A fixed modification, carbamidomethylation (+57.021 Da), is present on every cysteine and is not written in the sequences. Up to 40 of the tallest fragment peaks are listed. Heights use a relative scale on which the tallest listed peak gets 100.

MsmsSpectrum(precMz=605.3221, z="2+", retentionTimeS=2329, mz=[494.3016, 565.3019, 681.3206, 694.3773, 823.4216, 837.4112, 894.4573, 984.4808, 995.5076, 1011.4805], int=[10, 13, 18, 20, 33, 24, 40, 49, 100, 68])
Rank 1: TLTAEAESFLK
Estimated confidence: near certain
Close rivals: nothing close
Modifications: none; Chemical formula: C54H88N12O19; Share of listed intensity explained: 54%; Bonds covered: 5 of 10; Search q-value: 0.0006; Taxon: Arabidopsis thaliana; Neutral mass: 1208.630 Da; Residues whose order the peaks leave open: T1-L2, A6-E7, S8-K11
Fragment assignments: 494.3016 = y4, 694.3773 = y6, 823.4216 = y7, 894.4573 = y8, 995.5076 = y9

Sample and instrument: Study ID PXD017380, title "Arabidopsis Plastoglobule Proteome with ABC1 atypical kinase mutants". Sample origin: Arabidopsis thaliana. Sample conditions: strain: Col-0; time: 2.5 weeks growth; medium: soil, 16 hour photoperiod. Enzyme used for proteolysis: trypsin. Run on Q Exactive.